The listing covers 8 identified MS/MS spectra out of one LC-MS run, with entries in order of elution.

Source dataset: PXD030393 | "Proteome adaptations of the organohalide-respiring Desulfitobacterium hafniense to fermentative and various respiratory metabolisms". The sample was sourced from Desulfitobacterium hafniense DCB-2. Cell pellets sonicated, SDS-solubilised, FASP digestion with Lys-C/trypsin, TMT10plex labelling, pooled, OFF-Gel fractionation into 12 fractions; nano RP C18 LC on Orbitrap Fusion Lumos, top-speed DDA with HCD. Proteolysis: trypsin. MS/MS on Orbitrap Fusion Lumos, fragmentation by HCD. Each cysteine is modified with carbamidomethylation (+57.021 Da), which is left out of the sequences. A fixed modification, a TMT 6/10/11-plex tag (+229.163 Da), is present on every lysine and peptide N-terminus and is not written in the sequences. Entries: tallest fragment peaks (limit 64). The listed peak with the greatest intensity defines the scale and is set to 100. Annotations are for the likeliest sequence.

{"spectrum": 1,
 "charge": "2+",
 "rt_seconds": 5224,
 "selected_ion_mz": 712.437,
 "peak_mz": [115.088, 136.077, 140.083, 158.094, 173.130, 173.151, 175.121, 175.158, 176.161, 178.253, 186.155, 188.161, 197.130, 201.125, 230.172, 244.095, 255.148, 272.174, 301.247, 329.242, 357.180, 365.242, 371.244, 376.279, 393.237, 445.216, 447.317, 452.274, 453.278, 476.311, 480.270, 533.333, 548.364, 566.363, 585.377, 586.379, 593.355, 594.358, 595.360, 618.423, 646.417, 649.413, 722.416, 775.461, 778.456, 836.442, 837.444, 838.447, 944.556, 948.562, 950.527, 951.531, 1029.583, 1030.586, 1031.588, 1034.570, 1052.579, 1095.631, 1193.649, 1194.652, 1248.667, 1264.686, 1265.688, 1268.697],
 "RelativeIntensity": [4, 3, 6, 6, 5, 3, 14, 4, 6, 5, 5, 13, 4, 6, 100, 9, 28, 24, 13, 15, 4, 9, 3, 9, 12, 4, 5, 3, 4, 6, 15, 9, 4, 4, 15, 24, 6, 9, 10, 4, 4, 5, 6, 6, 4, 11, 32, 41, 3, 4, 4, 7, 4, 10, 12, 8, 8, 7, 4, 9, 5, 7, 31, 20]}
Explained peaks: 376.279 -> y1 +K, 447.317 -> y2 +A, 548.364 -> y3 +T, 649.413 -> y4 +T, 778.456 -> y5 +E, 948.562 -> y7 +GI, 1095.631 -> y8 +F, 329.242 -> b1 +V, 476.311 -> b2 +F, 533.333 -> b3 +G, 646.417 -> b4 +I, 775.461 -> b5 +E, 1030.586 -> b8-H2O, 301.247 -> a1, 618.423 -> a4, 230.172 -> whole tag, 1031.588 -> b8-H2O 13C
Shortlist: {"VFGIETTAK": 0.90}
Calculated monoisotopic mass: 1422.8488 Da
Bonds covered: 8 of 8
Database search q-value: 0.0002
Taxon: Desulfitobacterium hafniense

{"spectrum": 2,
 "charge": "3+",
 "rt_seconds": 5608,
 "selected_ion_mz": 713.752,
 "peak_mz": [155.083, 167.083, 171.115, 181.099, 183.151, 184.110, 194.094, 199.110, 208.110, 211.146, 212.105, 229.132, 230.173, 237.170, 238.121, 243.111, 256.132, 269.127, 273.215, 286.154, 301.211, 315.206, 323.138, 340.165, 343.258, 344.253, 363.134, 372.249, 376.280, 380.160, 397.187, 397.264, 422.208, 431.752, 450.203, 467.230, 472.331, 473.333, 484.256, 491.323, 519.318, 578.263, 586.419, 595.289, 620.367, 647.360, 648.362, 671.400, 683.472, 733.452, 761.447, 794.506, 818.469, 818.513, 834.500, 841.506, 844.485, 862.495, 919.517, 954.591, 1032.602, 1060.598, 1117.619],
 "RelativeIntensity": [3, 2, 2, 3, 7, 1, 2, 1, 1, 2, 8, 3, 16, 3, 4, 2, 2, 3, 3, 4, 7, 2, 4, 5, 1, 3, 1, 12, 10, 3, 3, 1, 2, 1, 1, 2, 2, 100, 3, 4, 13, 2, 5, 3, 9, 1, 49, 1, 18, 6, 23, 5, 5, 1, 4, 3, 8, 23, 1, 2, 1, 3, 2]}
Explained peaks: 376.280 -> y1 +K, 473.333 -> y2 +P, 237.170 -> y2++, 586.419 -> y3 +I, 683.472 -> y4 +P, 301.211 -> b1 +A, 372.249 -> b2 +A, 519.318 -> b3 +F, 648.362 -> b4 +E, 761.447 -> b5 +I, 862.495 -> b6 +T, 1060.598 -> b8 +PT, 1117.619 -> b9 +G, 794.506 -> y5-NH3, 844.485 -> b6-H2O, 273.215 -> a1, 344.253 -> a2, 491.323 -> a3, 620.367 -> a4, 733.452 -> a5, 834.500 -> a6, 1032.602 -> a8, 155.083 -> GP internal, 171.115 -> TP-CO internal, 181.099 -> TP-H2O internal, 183.151 -> PI-CO internal, 184.110 -> PN-CO internal, 199.110 -> TP internal, 211.146 -> PI internal, 212.105 -> PN internal, 238.121 -> PTG-H2O internal, 243.111 -> NQ internal, 256.132 -> PTG internal, 269.127 -> GPN internal, 340.165 -> PNQ internal, 397.187 -> GPNQ internal, 467.230 -> PTGPN internal, 595.289 -> PTGPNQ internal, 647.360 -> PNQPIP internal, 230.173 -> whole tag
Shortlist: {"AAFEITPTGPNQPIPK": 0.99}
Calculated monoisotopic mass: 2138.2141 Da
Bonds covered: 12 of 15
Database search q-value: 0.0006
Taxon: Desulfitobacterium hafniense

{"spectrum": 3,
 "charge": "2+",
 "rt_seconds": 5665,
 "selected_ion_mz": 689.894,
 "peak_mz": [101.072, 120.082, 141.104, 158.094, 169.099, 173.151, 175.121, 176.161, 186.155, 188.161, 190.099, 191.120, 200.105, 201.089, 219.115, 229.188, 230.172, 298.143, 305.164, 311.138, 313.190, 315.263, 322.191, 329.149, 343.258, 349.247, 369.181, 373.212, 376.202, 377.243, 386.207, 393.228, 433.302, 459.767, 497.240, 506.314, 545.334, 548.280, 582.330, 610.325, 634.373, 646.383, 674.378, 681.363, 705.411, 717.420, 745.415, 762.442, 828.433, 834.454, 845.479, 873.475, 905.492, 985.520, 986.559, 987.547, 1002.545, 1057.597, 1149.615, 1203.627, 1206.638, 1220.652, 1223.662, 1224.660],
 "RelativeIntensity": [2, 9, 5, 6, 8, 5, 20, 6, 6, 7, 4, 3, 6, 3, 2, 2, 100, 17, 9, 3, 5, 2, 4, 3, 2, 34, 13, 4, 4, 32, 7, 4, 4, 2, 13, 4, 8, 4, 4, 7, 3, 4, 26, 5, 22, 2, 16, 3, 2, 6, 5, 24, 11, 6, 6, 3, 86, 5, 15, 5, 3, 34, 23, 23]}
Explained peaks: 175.121 -> y1 +R, 322.191 -> y2 +F, 393.228 -> y3 +A, 506.314 -> y4 +L, 634.373 -> y5 +Q, 705.411 -> y6 +A, 834.454 -> y7 +E, 905.492 -> y8 +A, 1002.545 -> y9 +P, 377.243 -> b1 +F, 545.334 -> b3 +PA, 674.378 -> b4 +E, 745.415 -> b5 +A, 873.475 -> b6 +Q, 986.559 -> b7 +L, 1057.597 -> b8 +A, 158.094 -> y1-NH3, 305.164 -> y2-NH3, 376.202 -> y3-NH3, 985.520 -> y9-NH3, 349.247 -> a1, 646.383 -> a4, 717.420 -> a5, 845.479 -> a6, 141.104 -> PA-CO internal, 169.099 -> PA internal, 191.120 -> AF-CO internal, 200.105 -> AQ internal, 201.089 -> AE internal, 219.115 -> AF internal, 298.143 -> PAE internal, 311.138 -> EAQ-H2O internal, 313.190 -> AQL internal, 329.149 -> EAQ internal, 369.181 -> PAEA internal, 497.240 -> PAEAQ internal, 610.325 -> PAEAQL internal, 101.072 -> immonium Q, 120.082 -> immonium F, 230.172 -> whole tag
Shortlist: {"FPAEAQLAFR": 0.99}
Calculated monoisotopic mass: 1377.7608 Da
Bonds covered: 9 of 9
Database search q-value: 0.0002
Taxon: Desulfitobacterium hafniense

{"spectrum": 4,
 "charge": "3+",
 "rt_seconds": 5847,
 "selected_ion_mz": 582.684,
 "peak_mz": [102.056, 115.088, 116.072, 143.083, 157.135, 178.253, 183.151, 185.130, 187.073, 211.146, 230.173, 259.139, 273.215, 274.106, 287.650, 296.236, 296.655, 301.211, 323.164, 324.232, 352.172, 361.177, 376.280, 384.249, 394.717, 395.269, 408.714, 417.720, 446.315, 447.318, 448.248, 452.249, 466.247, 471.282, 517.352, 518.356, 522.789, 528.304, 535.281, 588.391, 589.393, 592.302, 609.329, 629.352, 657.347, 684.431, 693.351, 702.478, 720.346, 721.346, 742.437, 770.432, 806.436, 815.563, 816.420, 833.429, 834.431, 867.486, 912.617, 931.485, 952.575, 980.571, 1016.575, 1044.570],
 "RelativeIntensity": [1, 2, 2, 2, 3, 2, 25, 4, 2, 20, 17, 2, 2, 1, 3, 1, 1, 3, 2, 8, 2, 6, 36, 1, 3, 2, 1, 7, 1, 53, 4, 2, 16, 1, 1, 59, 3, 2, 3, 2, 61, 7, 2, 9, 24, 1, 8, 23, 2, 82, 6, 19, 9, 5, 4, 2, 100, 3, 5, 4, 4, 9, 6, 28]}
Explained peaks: 376.280 -> y1 +K, 447.318 -> y2 +A, 518.356 -> y3 +A, 589.393 -> y4 +A, 702.478 -> y5 +L, 815.563 -> y6 +L, 912.617 -> y7 +P, 301.211 -> b1 +A, 448.248 -> b2 +M[Oxidation], 535.281 -> b3 +S, 592.302 -> b4 +G, 721.346 -> b5 +E, 834.431 -> b6 +L, 931.485 -> b7 +P, 1044.570 -> b8 +L, 384.249 -> b2-CH4SO, 471.282 -> b3-CH4SO, 528.304 -> b4-CH4SO, 657.347 -> b5-CH4SO, 770.432 -> b6-CH4SO, 816.420 -> b6-H2O, 867.486 -> b7-CH4SO, 980.571 -> b8-CH4SO, 273.215 -> a1, 693.351 -> a5, 806.436 -> a6, 1016.575 -> a8, 115.088 -> AA-CO internal, 143.083 -> AA internal, 157.135 -> LA-CO internal, 183.151 -> LP-CO internal, 185.130 -> LA internal, 187.073 -> GE internal, 211.146 -> LP internal, 274.106 -> SGE internal, 324.232 -> LPL internal, 395.269 -> PLLA internal, 102.056 -> immonium E, 230.173 -> whole tag
Shortlist: {"AM[Oxidation]SGELPLLAAAK": 0.99}
Calculated monoisotopic mass: 1745.0163 Da
Bonds covered: 12 of 12
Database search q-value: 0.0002
Taxon: Desulfitobacterium hafniense

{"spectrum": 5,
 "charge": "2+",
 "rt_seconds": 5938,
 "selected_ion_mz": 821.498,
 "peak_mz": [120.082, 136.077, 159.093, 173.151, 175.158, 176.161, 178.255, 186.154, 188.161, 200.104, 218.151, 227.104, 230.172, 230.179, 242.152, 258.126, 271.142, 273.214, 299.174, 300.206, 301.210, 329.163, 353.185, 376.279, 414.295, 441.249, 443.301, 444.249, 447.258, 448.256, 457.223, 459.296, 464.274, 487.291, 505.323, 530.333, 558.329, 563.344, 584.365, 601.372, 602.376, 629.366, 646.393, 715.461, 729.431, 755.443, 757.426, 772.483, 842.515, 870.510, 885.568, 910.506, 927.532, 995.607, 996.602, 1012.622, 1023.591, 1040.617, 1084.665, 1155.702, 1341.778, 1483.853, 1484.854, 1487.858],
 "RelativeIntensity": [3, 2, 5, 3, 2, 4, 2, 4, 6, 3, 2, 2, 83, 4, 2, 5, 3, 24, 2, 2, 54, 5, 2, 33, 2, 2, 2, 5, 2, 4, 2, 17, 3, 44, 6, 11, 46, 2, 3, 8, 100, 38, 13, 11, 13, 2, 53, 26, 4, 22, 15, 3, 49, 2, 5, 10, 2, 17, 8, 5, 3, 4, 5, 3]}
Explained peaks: 376.279 -> y1 +K, 505.323 -> y2 +E, 602.376 -> y3 +P, 715.461 -> y4 +L, 772.483 -> y5 +G, 885.568 -> y6 +L, 1084.665 -> y8 +AQ, 1155.702 -> y9 +A, 1341.778 -> y10 +W, 301.210 -> b1 +A, 487.291 -> b2 +W, 558.329 -> b3 +A, 629.366 -> b4 +A, 757.426 -> b5 +Q, 870.510 -> b6 +L, 927.532 -> b7 +G, 1040.617 -> b8 +L, 584.365 -> y3-H2O, 996.602 -> y7-NH3, 910.506 -> b7-NH3, 1023.591 -> b8-NH3, 273.214 -> a1, 459.296 -> a2, 530.333 -> a3, 601.372 -> a4, 729.431 -> a5, 842.515 -> a6, 1012.622 -> a8, 200.104 -> AQ internal, 227.104 -> PE internal, 242.152 -> QL internal, 258.126 -> WA internal, 271.142 -> AAQ internal, 299.174 -> QLG internal, 329.163 -> WAA internal, 457.223 -> WAAQ internal, 159.093 -> immonium W, 230.172 -> whole tag
Shortlist: {"AWAAQLGLPEK": 0.99}
Calculated monoisotopic mass: 1640.9656 Da
Bonds covered: 10 of 10
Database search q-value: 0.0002
Taxon: Desulfitobacterium hafniense

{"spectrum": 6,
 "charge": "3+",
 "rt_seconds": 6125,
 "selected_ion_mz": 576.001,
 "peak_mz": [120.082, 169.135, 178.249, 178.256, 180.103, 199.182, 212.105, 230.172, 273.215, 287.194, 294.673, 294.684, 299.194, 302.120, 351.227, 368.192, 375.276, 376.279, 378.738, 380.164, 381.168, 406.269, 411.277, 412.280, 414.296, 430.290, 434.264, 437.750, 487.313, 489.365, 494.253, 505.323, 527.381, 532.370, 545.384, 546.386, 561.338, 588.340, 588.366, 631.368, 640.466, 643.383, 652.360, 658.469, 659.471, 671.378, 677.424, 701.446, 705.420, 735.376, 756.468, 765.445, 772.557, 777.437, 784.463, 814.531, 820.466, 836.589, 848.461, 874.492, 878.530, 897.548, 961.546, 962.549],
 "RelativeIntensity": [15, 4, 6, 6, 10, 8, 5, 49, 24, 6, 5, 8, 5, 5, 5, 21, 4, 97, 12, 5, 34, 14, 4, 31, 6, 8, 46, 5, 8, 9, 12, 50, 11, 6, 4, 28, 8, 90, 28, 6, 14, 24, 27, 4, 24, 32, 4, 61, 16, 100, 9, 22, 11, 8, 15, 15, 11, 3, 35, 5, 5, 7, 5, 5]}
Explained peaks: 376.279 -> y1 +K, 505.323 -> y2 +E, 652.360 -> y3 +M[Oxidation], 765.445 -> y4 +L, 878.530 -> y5 +L, 287.194 -> b1 +G, 434.264 -> b2 +F, 588.340 -> b4 +PG, 735.376 -> b5 +M[Oxidation], 848.461 -> b6 +I, 961.546 -> b7 +L, 487.313 -> y2-H2O, 701.446 -> y4-CH4SO, 814.531 -> y5-CH4SO, 671.378 -> b5-CH4SO, 784.463 -> b6-CH4SO, 897.548 -> b7-CH4SO, 406.269 -> a2, 820.466 -> a6, 302.120 -> PGM[Oxidation] internal, 120.082 -> immonium F, 230.172 -> whole tag, 962.549 -> b7 13C
Shortlist: {"GFPGM[Oxidation]ILLM[Oxidation]EK": 0.99}
Calculated monoisotopic mass: 1724.9611 Da
Bonds covered: 9 of 10
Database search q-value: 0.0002
Taxon: Desulfitobacterium hafniense

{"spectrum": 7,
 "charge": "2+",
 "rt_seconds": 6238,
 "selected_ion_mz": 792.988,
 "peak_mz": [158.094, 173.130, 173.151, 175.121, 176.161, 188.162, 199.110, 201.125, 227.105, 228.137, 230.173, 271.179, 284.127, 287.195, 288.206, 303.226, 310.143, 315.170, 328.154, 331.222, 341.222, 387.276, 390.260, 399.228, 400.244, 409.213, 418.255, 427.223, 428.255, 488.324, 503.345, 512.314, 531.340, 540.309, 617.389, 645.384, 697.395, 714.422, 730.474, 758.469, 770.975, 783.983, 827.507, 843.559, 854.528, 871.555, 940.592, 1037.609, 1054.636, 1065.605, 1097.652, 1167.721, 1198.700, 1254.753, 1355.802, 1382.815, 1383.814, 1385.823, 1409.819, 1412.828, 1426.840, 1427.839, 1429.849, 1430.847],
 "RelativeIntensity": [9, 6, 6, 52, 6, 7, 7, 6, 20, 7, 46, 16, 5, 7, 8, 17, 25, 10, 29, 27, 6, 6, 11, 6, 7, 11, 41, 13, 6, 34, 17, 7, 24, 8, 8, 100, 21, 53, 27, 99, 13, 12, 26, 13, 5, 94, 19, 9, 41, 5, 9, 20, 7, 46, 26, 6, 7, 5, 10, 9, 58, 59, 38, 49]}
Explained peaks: 175.121 -> y1 +R, 288.206 -> y2 +L, 387.276 -> y3 +V, 488.324 -> y4 +T, 714.422 -> y6 +PE, 827.507 -> y7 +L, 940.592 -> y8 +L, 1054.636 -> y9 +N, 1167.721 -> y10 +I, 1254.753 -> y11 +S, 331.222 -> b1 +T, 418.255 -> b2 +S, 531.340 -> b3 +I, 645.384 -> b4 +N, 758.469 -> b5 +L, 871.555 -> b6 +L, 1097.652 -> b8 +PE, 1198.700 -> b9 +T, 158.094 -> y1-NH3, 271.179 -> y2-NH3, 697.395 -> y6-NH3, 1037.609 -> y9-NH3, 400.244 -> b2-H2O, 854.528 -> b6-NH3, 303.226 -> a1, 390.260 -> a2, 503.345 -> a3, 617.389 -> a4, 730.474 -> a5, 843.559 -> a6, 783.983 -> p-H2O++, 173.130 -> SI-CO internal, 199.110 -> PE-CO internal, 201.125 -> SI internal, 227.105 -> PE internal, 228.137 -> IN internal, 310.143 -> PET-H2O internal, 315.170 -> SIN internal, 328.154 -> PET internal, 341.222 -> INL internal, 427.223 -> PETV internal, 428.255 -> SINL internal, 540.309 -> PETVL internal, 230.173 -> whole tag
Shortlist: {"TSINLLPETVLR": 0.99}
Calculated monoisotopic mass: 1583.9449 Da
Bonds covered: 10 of 11
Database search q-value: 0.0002
Taxon: Desulfitobacterium hafniense

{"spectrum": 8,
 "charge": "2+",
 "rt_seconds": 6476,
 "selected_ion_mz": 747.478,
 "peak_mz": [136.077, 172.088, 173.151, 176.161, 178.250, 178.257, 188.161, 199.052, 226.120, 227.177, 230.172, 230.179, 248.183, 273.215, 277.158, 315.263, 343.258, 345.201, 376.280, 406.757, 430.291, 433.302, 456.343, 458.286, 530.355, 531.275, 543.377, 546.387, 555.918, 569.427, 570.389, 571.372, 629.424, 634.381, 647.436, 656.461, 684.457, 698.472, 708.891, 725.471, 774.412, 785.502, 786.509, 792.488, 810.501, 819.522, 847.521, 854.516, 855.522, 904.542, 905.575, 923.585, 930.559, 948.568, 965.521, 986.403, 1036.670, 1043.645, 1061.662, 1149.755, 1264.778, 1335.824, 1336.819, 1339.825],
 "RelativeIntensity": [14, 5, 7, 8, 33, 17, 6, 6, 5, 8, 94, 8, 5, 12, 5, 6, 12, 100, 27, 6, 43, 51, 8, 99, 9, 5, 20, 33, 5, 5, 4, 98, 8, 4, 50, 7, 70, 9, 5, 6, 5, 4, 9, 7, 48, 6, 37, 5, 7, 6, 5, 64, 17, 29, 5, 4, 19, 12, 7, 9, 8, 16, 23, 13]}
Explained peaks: 376.280 -> y1 +K, 433.302 -> y2 +G, 546.387 -> y3 +I, 647.436 -> y4 +T, 810.501 -> y5 +Y, 923.585 -> y6 +L, 1036.670 -> y7 +I, 1149.755 -> y8 +L, 345.201 -> b1 +D, 458.286 -> b2 +L, 571.372 -> b3 +I, 684.457 -> b4 +L, 847.521 -> b5 +Y, 948.568 -> b6 +T, 1061.662 -> b7 +I, 629.424 -> y4-H2O, 792.488 -> y5-H2O, 905.575 -> y6-H2O, 930.559 -> b6-H2O, 1043.645 -> b7-H2O, 430.291 -> a2, 543.377 -> a3, 656.461 -> a4, 819.522 -> a5, 227.177 -> LI internal, 277.158 -> LY internal, 136.077 -> immonium Y, 230.172 -> whole tag
Shortlist: {"DLILYTIGK": 0.99}
Calculated monoisotopic mass: 1492.9271 Da
Bonds covered: 8 of 8
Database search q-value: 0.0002
Taxon: Desulfitobacterium hafniense